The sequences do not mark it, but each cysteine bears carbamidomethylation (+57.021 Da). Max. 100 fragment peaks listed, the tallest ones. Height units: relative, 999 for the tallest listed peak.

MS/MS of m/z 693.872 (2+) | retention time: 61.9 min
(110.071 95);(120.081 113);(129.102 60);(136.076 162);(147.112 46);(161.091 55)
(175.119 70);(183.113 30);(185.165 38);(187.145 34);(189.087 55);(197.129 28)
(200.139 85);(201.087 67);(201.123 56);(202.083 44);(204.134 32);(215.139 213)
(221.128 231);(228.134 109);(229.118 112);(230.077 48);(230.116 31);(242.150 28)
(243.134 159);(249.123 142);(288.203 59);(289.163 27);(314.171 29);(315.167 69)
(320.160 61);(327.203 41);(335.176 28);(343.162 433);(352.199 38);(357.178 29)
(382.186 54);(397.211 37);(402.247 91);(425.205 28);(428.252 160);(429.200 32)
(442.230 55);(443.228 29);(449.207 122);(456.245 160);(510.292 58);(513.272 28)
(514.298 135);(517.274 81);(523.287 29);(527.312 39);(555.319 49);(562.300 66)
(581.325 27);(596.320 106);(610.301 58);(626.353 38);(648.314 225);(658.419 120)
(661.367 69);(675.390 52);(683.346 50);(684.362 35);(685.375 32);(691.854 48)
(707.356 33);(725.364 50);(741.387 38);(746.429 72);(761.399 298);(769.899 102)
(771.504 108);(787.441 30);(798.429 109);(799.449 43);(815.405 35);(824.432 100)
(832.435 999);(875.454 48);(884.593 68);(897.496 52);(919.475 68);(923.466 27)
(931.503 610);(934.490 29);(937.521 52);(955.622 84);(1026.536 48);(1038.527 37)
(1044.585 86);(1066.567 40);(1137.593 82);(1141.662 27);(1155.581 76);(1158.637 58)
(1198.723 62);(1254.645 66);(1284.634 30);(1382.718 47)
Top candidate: LDNLVAIMDINR [0.99]
Molecular formula: C59H103N17O19S | Calculated monoisotopic mass: 1385.7337 Da | Observed mass: 1385.729 Da | Order not fixed by the main ion series: L1-D2
Assignments: y7 = 832.435 | y8 = 931.503 | b3 = 343.162 | y6 = 761.399 | y5 = 648.314 | b4 = 456.245 | a4 = 428.252 | b2 = 229.118 | y3 = 402.247 | y9 = 1044.585 | y4 = 517.274 | y1 = 175.119 | a3 = 315.167 | y10 = 1158.637 | a2 = 201.123 | int DNLV = 442.230 | b5 = 555.319 | int NLV = 327.203 | b6 = 626.353 | y7-NH3 = 815.405 | y2 = 289.163
Apparently also in the isolation window: LEADLGVQVEEVHFPELR, 3+, precursor 694.02. Ions: b2 = 243.134 | y2 = 288.203 | b3 = 314.171 | b4 = 429.200 | y4 = 514.298 | y5 = 661.367 | y6 = 798.429 | y7 = 897.496 | y8 = 1026.536 | y9 = 1155.581 | y10 = 1254.645

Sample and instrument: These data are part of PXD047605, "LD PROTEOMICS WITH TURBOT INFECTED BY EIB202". The sample derives from Scophthalmus maximus. Sample details: material: liver lipid droplets; time: 48 hours post-injection; treatment: PBS injection (control). For digestion, trypsin was used. Data were collected with HCD fragmentation on Q Exactive HF.